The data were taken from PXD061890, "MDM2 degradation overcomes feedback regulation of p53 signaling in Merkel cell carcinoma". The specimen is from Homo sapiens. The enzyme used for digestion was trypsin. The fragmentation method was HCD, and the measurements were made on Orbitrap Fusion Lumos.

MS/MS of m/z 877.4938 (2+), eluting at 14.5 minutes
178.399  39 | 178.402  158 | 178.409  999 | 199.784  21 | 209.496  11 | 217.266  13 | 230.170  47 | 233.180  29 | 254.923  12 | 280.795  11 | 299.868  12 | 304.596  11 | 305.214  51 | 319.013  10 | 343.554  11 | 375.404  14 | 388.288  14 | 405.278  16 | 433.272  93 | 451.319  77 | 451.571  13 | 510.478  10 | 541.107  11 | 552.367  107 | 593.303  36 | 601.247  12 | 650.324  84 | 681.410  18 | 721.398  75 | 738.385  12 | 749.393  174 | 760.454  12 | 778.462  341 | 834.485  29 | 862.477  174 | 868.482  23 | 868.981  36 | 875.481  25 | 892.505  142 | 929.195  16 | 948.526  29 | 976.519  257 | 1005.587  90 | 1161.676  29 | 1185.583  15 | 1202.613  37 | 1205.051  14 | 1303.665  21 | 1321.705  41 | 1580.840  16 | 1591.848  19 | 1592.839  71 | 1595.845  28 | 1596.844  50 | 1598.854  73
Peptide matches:
1. [+304.2071]-QC[+57.0215]GVINPETK[+304.2071] | 0.99
Mods: a TMTpro tag on the N-terminus, carbamidomethylation on C2 and a TMTpro tag on K10
Elemental formula: C63[13C]14H130N16[15N]4O23S
Precursor mass error: +2.3 ppm
Intensity explained: 54%
Species: Homo sapiens
Neutral mass: 1752.973 Da
Order not shown by the fragments: none
Peaks accounted for:
- tag ion, 305.214
- a1, 405.278
- b1, 433.272
- y1, 451.319
- y2, 552.367
- b2, 593.303
- b3, 650.324
- y3, 681.410
- a4, 721.398
- b4, 749.393
- y4-H2O, 760.454
- y4, 778.462
- a5, 834.485
- b5, 862.477
- precursor-H2O²⁺, 868.482
- precursor-NH3²⁺, 868.981
- y5-NH3, 875.481
- y5, 892.505
- a6, 948.526
- b6, 976.519
- y6, 1005.587
- y8, 1161.676
- b8-NH3, 1185.583
- b8, 1202.613
- b9, 1303.665
- y9, 1321.705